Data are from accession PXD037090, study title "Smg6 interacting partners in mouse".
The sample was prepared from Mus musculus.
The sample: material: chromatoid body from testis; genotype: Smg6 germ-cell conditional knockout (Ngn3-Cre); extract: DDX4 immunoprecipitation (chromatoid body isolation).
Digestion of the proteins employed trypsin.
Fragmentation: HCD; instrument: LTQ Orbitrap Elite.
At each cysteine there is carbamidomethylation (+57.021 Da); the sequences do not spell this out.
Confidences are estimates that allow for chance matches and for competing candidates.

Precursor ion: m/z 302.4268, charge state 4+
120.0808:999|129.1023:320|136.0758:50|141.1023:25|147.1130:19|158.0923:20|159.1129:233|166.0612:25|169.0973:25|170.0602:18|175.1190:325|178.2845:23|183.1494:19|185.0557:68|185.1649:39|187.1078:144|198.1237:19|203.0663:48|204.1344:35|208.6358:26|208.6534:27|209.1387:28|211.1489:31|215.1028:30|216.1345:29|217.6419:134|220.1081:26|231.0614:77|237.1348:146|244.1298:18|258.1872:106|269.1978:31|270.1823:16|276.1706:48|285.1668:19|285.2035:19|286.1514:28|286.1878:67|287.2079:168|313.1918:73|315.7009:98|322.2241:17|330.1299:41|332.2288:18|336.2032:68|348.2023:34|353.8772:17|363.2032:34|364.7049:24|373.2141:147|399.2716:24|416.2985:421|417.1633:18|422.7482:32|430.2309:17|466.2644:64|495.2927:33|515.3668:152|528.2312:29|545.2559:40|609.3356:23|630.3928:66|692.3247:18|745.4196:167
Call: FKSVDDVIKR 0.99
Molecular formula: C54H91N15O16
Monoisotopic mass: 1205.6768 Da
Precursor mass error: +1.1 ppm
Explained intensity: 68%
Backbone bonds with an ion: 8 of 9
Source protein: Aldehyde dehydrogenase 1A1 (Aldh1a1, P24549)
Organism: Mus musculus
Neutral mass: 1205.678 Da
Residues the ladder does not order: I8-K9
Ions assigned:
120.0808:999 (immonium F)|129.1023:320 (n/a)|136.0758:50 (n/a)|141.1023:25 (n/a)|147.1130:19 (n/a)|158.0923:20 (y_1-NH3)|159.1129:233 (int SV-CO)|166.0612:25 (n/a)|169.0973:25 (int SV-H2O)|170.0602:18 (n/a)|175.1190:325 (y_1)|178.2845:23 (n/a)|183.1494:19 (n/a)|185.0557:68 (n/a)|185.1649:39 (n/a)|187.1078:144 (int SV)|198.1237:19 (int KS-H2O)|203.0663:48 (int DD-CO)|204.1344:35 (n/a)|208.6358:26 (n/a)|208.6534:27 (y_3²⁺)|209.1387:28 (n/a)|211.1489:31 (n/a)|215.1028:30 (int VD)|216.1345:29 (int KS)|217.6419:134 (n/a)|220.1081:26 (n/a)|231.0614:77 (int DD)|237.1348:146 (n/a)|244.1298:18 (n/a)|258.1872:106 (y_4²⁺)|269.1978:31 (n/a)|270.1823:16 (n/a)|276.1706:48 (b_2)|285.1668:19 (n/a)|285.2035:19 (y_2-H2O)|286.1514:28 (n/a)|286.1878:67 (y_2-NH3)|287.2079:168 (n/a)|313.1918:73 (n/a)|315.7009:98 (y_5²⁺)|322.2241:17 (n/a)|330.1299:41 (int VDD)|332.2288:18 (n/a)|336.2032:68 (n/a)|348.2023:34 (n/a)|353.8772:17 (y_9³⁺)|363.2032:34 (b_3)|364.7049:24 (y_6-NH3²⁺)|373.2141:147 (y_6²⁺)|399.2716:24 (y_3-NH3)|416.2985:421 (y_3)|417.1633:18 (int SVDD)|422.7482:32 (y_7²⁺)|430.2309:17 (int KSVD)|466.2644:64 (y_8²⁺)|495.2927:33 (n/a)|515.3668:152 (y_4)|528.2312:29 (n/a)|545.2559:40 (n/a)|609.3356:23 (n/a)|630.3928:66 (y_5)|692.3247:18 (b_6)|745.4196:167 (y_6)